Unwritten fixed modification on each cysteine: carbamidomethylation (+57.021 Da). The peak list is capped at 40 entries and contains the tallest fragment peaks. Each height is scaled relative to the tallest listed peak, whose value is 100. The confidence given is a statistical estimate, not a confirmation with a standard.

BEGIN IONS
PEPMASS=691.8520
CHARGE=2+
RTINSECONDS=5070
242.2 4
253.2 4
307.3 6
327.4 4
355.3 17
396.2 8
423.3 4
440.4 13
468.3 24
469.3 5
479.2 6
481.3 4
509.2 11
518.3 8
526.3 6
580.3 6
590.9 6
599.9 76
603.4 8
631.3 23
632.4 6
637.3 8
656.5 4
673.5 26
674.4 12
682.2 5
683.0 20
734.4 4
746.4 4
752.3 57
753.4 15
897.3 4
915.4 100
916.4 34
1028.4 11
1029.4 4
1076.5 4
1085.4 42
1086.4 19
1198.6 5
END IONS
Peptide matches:
* ALIGLYN(deam)GTTACK, probability 99%
Modifications: deamidation on N7 | Mass error: -1.2 ppm | Matched intensity: 85% | Bond coverage: 10 of 12 | Neutral mass: 1381.689 Da
Peak annotations: {"307.3": "y2", "327.4": "a4", "355.3": "b4", "440.4": "a5", "468.3": "b5", "469.3": "b5 13C", "479.2": "y4", "580.3": "y5", "590.9": "y11-H2O 2+", "599.9": "y11 2+", "603.4": "a6", "631.3": "b6", "632.4": "b6 13C", "637.3": "y6", "656.5": "y12 2+", "683.0": "parent-H2O 2+", "734.4": "y7-H2O", "746.4": "b7", "752.3": "y7", "753.4": "y7 13C", "897.3": "y8-H2O", "915.4": "y8", "916.4": "y8 13C", "1028.4": "y9", "1029.4": "y9 13C", "1076.5": "b11", "1085.4": "y10", "1086.4": "y10 13C", "1198.6": "y11"}

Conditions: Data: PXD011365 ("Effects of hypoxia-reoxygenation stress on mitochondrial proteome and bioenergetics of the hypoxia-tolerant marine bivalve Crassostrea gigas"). This sample is of Magallana gigas origin. Sample conditions: material: gill mitochondria; extract: phosphoprotein-enriched mitochondrial proteins. The proteins were cleaved with trypsin. How were the ions fragmented? By CID. Fragment tolerance: 0.5 m/z.